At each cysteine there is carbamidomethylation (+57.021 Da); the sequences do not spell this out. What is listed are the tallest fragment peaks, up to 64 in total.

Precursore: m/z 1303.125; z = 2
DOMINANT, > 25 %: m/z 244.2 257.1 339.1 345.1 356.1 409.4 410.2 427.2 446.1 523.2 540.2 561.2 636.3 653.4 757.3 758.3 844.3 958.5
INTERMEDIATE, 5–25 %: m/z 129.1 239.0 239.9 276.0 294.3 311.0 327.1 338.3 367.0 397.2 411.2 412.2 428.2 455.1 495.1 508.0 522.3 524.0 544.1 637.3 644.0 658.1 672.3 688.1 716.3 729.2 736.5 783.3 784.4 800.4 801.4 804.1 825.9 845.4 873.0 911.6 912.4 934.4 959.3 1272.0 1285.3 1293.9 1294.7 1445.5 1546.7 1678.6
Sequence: QQVALLM[Oxidation]QMTAEESANSPVDTTPK (0.60) / QQVALLMQM[Oxidation]TAEESANSPVDTTPK (0.35)
Localization is not certain.
Precursor neutral mass: 2604.235 Da
Fragment assignments for the first candidate: 244.2: y2 | 345.1: y3 | 446.1: y4 | 561.2: y5 | 757.3: y7 | 844.3: y8 | 958.5: y9 | 688.1: y13 2+ | 1445.5: y14 | 1546.7: y15 | 257.1: b2 | 356.1: b3 | 427.2: b4 | 540.2: b5 | 653.4: b6 | 800.4: b7 | 129.1: y1-H2O | 327.1: y3-H2O | 544.1: y5-NH3 | 239.0: b2-H2O | 239.9: b2-NH3 | 339.1: b3-NH3 | 522.3: b5-H2O | 523.2: b5-NH3 | 636.3: b6-NH3 | 783.3: b7-NH3 | 1293.9: precursor-H2O 2+ | 524.0: b5-NH3 isotope | 637.3: b6-NH3 isotope | 758.3: y7 isotope | 784.4: b7-NH3 isotope | 801.4: b7 isotope | 845.4: y8 isotope | 959.3: y9 isotope

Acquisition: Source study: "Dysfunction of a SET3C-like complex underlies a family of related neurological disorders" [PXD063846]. The sample analysed here came from Mus musculus. Recorded for this sample: material: cells; treatment: bait: wild-type EGFP-ANKRD11. The proteins were cleaved with trypsin. Fragmentation | HCD. MS2 resolution: low (0.5 m/z tolerance).